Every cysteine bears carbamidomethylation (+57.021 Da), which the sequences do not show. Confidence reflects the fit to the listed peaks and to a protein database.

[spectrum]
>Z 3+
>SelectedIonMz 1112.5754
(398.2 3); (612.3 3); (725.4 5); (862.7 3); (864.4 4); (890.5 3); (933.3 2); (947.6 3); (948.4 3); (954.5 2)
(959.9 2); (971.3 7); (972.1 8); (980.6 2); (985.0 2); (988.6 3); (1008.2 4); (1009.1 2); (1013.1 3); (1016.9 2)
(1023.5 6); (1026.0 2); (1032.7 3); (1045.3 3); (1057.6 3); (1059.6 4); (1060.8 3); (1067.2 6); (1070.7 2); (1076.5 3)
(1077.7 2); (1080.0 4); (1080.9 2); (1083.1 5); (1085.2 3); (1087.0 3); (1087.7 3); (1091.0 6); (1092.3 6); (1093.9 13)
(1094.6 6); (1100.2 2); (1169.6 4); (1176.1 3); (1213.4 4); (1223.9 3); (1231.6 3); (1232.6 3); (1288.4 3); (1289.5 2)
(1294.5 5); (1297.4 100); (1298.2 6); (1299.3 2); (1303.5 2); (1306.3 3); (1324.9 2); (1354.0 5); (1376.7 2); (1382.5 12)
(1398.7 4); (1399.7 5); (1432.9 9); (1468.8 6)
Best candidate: TSVIATGLPASPGAAVGQIVFSAEEAEEAHLQGK (very likely)
Modifications: none | Molecular formula: C146H235N39O50 | Monoisotopic mass: 3334.7045 Da | Error: -0.0 ppm | Explained intensity: 41% | Bond coverage: 6 of 33 | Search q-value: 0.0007 | Protein: Pyruvate, phosphate dikinase (KP509_21G000900, A0A8T2S8S2) | Precursor neutral mass: 3334.704 Da
Peaks accounted for:
y(13)	1398.7
y(18)²⁺	972.1
y(23)²⁺	1169.6
y(26)²⁺	1297.4
y(28)²⁺	1382.5
y(29)²⁺	1432.9
b(8)-H2O	725.4

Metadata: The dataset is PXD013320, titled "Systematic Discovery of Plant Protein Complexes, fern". The biological material was derived from Ceratopteris richardii. Sample conditions: run type: fraction series; material: frond extract; extract: native extract, size exclusion chromatography. Digestion of the proteins employed trypsin. The peptides were measured on Orbitrap Fusion. Low-resolution MS/MS; allow 0.5 m/z on fragment masses.